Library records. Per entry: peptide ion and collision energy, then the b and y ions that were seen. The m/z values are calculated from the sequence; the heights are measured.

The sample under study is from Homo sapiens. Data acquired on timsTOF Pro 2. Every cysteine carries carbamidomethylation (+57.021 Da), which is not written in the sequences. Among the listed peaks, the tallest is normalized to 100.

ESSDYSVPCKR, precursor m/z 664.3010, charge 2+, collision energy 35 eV
1198.552 [57] "y10"
1024.488 [33] "y8"
746.398 [27] "y6"
669.236 [78] "b6"
560.297 [100] "y4"

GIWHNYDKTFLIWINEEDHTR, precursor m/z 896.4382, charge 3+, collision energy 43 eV
1488.763 [14] "b12"
1375.679 [19] "b11"
1312.628 [29] "y10"
1199.544 [29] "y9"
1166.061 [62] "y18^2+"
1138.045 [54] "b18^2+"
1097.532 [62] "y17^2+"
1040.510 [27] "y16^2+"
1016.010 [32] "b16^2+"
1014.479 [32] "b8"
1013.465 [34] "y8"
951.489 [47] "b15^2+"
901.465 [34] "y14^2+"
900.381 [34] "y7"
886.384 [60] "b7"
837.925 [86] "b13^2+"
786.338 [35] "y6"
744.885 [12] "b12^2+"
688.343 [51] "b11^2+"
657.295 [31] "y5"
656.818 [39] "y10^2+"
631.801 [40] "b10^2+"
608.294 [40] "b5"
600.276 [85] "y9^2+"
528.253 [100] "y4"
507.236 [40] "y8^2+"
494.251 [23] "b4"
413.226 [26] "y3"
276.167 [49] "y2"

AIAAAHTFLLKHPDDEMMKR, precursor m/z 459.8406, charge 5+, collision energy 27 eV
1158.503 [36] "y9"
1021.444 [61] "y8"
924.391 [32] "y7"
880.945 [62] "y14^2+"
830.421 [39] "y13^2+"
809.364 [65] "y6"
783.415 [78] "b8"
694.337 [50] "y5"
643.803 [62] "y10^2+"
579.755 [100] "y9^2+"
565.295 [53] "y4"
511.226 [76] "y8^2+"
462.699 [62] "y7^2+"
434.254 [41] "y3"
405.186 [73] "y6^2+"
303.214 [91] "y2"

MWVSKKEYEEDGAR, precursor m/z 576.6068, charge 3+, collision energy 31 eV
1224.585 [30] "y10"
1096.491 [54] "y9"
1052.523 [26] "b8"
968.396 [38] "y8"
839.353 [31] "y7"
798.886 [37] "y13^2+"
713.321 [31] "b11^2+"
705.847 [41] "y12^2+"
676.290 [34] "y6"
656.312 [100] "y11^2+"
655.808 [51] "b10^2+"
632.323 [23] "b5"
591.287 [34] "b9^2+"
548.749 [51] "y9^2+"
547.247 [31] "y5"
526.765 [14] "b8^2+"
504.228 [29] "b4"
418.204 [55] "y4"
417.195 [24] "b3"
318.127 [39] "b2"
303.178 [36] "y3"

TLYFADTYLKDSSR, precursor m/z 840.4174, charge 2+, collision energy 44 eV
1465.696 [83] "y12"
1331.652 [46] "b11"
1302.632 [54] "y11"
1155.564 [65] "y10"
1084.527 [46] "y9"
975.446 [51] "b8"
969.500 [44] "y8"
868.452 [99] "y7"
812.383 [42] "b7"
711.335 [53] "b6"
705.389 [53] "y6"
596.308 [49] "b5"
592.305 [97] "y5"
525.271 [100] "b4"
464.210 [89] "y4"
378.202 [61] "b3"
349.183 [53] "y3"
262.151 [89] "y2"
215.139 [82] "b2"

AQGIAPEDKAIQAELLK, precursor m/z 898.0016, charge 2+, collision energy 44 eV
1425.795 [28] "y13"
1422.722 [23] "b14"
1354.758 [34] "y12"
1257.705 [16] "y11"
1222.643 [25] "b12"
1128.662 [7] "y10"
1094.584 [76] "b11"
1013.635 [67] "y9"
981.500 [27] "b10"
910.463 [30] "b9"
885.540 [43] "y8"
814.503 [67] "y7"
782.368 [85] "b8"
701.419 [15] "y6"
667.341 [42] "b7"
573.361 [100] "y5"
502.324 [31] "y4"
441.246 [26] "b5"
370.208 [37] "b4"
257.124 [16] "b3"

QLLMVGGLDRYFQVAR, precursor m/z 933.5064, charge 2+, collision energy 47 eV
1691.894 [44] "b15"
1620.857 [20] "b14"
1083.598 [31] "b10"
939.516 [59] "y7"
927.497 [9] "b9"
783.415 [63] "y6"
642.364 [32] "b6"
585.343 [18] "b5"
473.283 [100] "y4"

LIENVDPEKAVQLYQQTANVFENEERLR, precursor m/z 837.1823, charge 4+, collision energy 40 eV
1449.795 [8] "b13"
1336.711 [43] "b12"
1109.584 [19] "b10"
1069.535 [45] "y17^2+"
1038.547 [50] "b9"
948.964 [48] "y15^2+"
867.432 [71] "y14^2+"
803.403 [55] "y13^2+"
725.401 [43] "b13^2+"
688.849 [60] "y11^2+"
684.356 [70] "b6"
653.331 [49] "y10^2+"
596.309 [74] "y9^2+"
569.329 [100] "b5"
356.218 [70] "b3"
227.175 [74] "b2"

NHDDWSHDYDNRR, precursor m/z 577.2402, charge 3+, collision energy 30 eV
1007.360 [62] "b8"
838.380 [50] "y6"
739.806 [72] "y11^2+"
723.353 [35] "y5"
682.292 [85] "y10^2+"
624.779 [55] "y9^2+"
504.184 [34] "b8^2+"
488.223 [58] "y7^2+"
445.263 [100] "y3"
419.694 [76] "y6^2+"
367.136 [61] "b3"
362.180 [77] "y5^2+"

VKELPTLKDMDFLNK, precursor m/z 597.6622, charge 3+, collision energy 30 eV
1321.682 [54] "y11"
1224.629 [97] "y10"
1010.498 [38] "y8"
882.403 [77] "y7"
846.455 [64] "y14^2+"
822.937 [40] "b14^2+"
782.408 [100] "y13^2+"
781.482 [37] "b7"
767.376 [70] "y6"
717.887 [90] "y12^2+"
709.373 [53] "b12^2+"
668.398 [71] "b6"
661.345 [61] "y11^2+"
636.335 [59] "y5"
635.839 [74] "b11^2+"
521.308 [54] "y4"
512.805 [81] "b9^2+"
505.752 [71] "y8^2+"
470.297 [45] "b4"
357.213 [88] "b3"
261.156 [16] "y2"
228.171 [96] "b2"

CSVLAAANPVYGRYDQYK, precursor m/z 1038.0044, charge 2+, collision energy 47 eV
1402.675 [39] "y11"
1288.632 [45] "y10"
1191.579 [45] "y9"
929.448 [12] "y7"
787.377 [35] "b8"
673.334 [75] "b7"
531.260 [90] "b5"
460.222 [58] "b4"
347.138 [100] "b3"

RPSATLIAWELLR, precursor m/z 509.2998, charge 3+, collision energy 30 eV
996.562 [3] "b9"
900.530 [16] "y7"
810.483 [24] "b8"
787.446 [34] "y6"
739.446 [28] "b7"
716.409 [47] "y5"
626.362 [100] "b6"
530.330 [47] "y4"
513.278 [32] "b5"
450.769 [26] "y7^2+"
412.230 [19] "b4"
401.287 [19] "y3"